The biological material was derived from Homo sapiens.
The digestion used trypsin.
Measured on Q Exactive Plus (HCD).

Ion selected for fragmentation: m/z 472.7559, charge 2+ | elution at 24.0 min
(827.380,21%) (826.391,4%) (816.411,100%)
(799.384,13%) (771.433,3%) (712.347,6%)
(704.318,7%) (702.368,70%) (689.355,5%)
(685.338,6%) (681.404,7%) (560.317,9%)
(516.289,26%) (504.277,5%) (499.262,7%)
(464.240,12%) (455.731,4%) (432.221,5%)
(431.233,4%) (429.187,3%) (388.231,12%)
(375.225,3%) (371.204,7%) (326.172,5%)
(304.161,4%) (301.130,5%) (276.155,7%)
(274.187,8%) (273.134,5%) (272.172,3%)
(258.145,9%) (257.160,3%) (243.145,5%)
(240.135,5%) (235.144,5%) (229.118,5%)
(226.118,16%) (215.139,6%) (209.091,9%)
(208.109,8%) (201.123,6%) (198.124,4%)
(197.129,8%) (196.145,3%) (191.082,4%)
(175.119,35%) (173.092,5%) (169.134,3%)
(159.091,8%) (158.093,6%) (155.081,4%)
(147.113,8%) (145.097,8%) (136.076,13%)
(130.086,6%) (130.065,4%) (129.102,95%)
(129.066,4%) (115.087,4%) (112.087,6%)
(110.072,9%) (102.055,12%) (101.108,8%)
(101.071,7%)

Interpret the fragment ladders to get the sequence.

The precursor has m/z 472.7559 and charge 2+, which gives a neutral mass of 943.497 Da.

The y series is read from the C-terminus and starts from water plus a proton (19.018):
y1 175.119: +156.101 = R
y2 274.187: +99.068 = V
y3 388.231: +114.044 = N
y4 516.289: +128.058 = Q
y5 702.368: +186.079 = W
y6 816.411: +114.043 = N
How far from the last y ion to MH+? 128.09 = K

The peptide matched here is KNWQNVR; its mass is calculated as 943.499 Da.

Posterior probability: 99%
Interpreted peaks: 101.071 = Imm-Q; 101.108 = a1+; 112.087 = Imm-R-NH3; 158.093 = y1-NH3+; 159.091 = Imm-W; 175.119 = y1+; 226.118 = b2-NH3+; 243.145 = b2+; 257.160 = y2-NH3+; 273.134 = int. NW-CO; 274.187 = y2+; 301.130 = int. NW; 371.204 = y3-NH3+; 388.231 = y3+; 429.187 = int. NWQ; 464.240 = prec-NH3++; 499.262 = y4-NH3+; 516.289 = y4+; 685.338 = y5-NH3+; 702.368 = y5+; 799.384 = y6-NH3+; 816.411 = y6+